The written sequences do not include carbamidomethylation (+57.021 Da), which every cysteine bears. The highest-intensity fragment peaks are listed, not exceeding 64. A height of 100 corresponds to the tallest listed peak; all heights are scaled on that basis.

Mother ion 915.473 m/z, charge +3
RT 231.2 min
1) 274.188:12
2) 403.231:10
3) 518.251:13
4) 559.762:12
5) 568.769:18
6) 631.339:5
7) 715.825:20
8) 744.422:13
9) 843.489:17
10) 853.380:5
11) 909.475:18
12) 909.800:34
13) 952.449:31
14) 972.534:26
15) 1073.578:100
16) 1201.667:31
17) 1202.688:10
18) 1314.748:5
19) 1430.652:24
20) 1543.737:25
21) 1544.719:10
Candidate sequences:
#1 RHDSDELVTTFELKTEVLLDEVR - 0.99
Modifications: none
Theoretical neutral mass: 2743.4028 Da
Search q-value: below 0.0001
Protein match: Aconitate hydratase B (acnB, Q88KF1)
Species: Pseudomonas putida
Measured neutral mass: 2743.397 Da
Fragment assignments:
| m/z | ion |
|---|---|
| 274.188 | y2 |
| 403.231 | y3 |
| 518.251 | y4 |
| 631.339 | y5 |
| 744.422 | y6 |
| 843.489 | y7 |
| 972.534 | y8 |
| 1073.578 | y9 |
| 1201.667 | y10 |
| 1314.748 | y11 |
| 853.380 | b7 |
| 952.449 | b8 |
| 1430.652 | b12 |
| 715.825 | b12^2 |
| 1543.737 | b13 |
| 568.769 | b10-H2O^2 |
| 909.475 | prec-H2O^3 |
| 909.800 | prec-NH3^3 |

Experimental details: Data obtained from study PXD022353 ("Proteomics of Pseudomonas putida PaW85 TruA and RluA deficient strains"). Origin (species): Pseudomonas putida KT2440. Sample details: strain: PaW85 (KT2440 isogenic); material: whole cells; genotype: wild type; medium: M9 glucose + casamino acids; time: mid-log phase. The proteins underwent trypsin digestion. Instrument used: LTQ Orbitrap XL.